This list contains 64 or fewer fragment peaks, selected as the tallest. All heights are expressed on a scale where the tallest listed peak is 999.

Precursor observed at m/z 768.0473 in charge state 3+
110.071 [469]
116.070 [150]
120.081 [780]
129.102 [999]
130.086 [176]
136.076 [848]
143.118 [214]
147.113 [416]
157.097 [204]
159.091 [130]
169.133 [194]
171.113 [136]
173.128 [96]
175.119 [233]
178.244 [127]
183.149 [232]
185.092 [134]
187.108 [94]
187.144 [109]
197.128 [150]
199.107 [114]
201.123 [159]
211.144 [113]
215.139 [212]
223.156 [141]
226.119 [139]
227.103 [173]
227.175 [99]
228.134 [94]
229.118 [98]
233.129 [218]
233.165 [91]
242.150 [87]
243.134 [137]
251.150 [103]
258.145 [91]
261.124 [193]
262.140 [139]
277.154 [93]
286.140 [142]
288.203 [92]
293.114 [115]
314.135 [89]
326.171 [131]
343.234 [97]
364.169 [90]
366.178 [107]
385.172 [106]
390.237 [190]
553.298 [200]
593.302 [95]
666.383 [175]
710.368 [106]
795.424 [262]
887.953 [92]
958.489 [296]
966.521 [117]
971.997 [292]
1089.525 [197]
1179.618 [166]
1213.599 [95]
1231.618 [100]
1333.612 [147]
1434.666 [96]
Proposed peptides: {"SPEALKEITDEMYELYKDK": "good"}
Modified residues: none | Calculated monoisotopic mass: 2301.1086 Da | Share of listed intensity explained: 42% | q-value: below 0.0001 | Source protein: Adenine phosphoribosyltransferase (apt, A0A0S3UK52) | Organism: Prevotella intermedia | Precursor neutral mass: 2301.120 Da | Residues the ladder does not order: S1-P2, L5-T9, D10-E11
Identified fragments:
y1-H2O 129.102
immonium Y 136.076
y1 147.113
y7 958.489
y6 795.424
a2 157.097
y4 553.298
y8 1089.525
y3 390.237
y1-NH3 130.086
y5 666.383
y10 1333.612
a3 286.140
y2 262.140
b2 185.092
b4 385.172
b11 1213.599
y3-NH3(2+) 187.108
y4(2+) 277.154
b3 314.135

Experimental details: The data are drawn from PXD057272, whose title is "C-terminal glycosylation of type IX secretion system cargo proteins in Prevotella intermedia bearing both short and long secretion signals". Sample organism: Prevotella intermedia ATCC 25611 = DSM 20706. The sample: strain: ATCC 25611; medium: brain-heart infusion and tryptic soy broth with hemin, vitamin K and cysteine; time: 24 h growth. The protease used was trypsin. Measured on Orbitrap Fusion Lumos.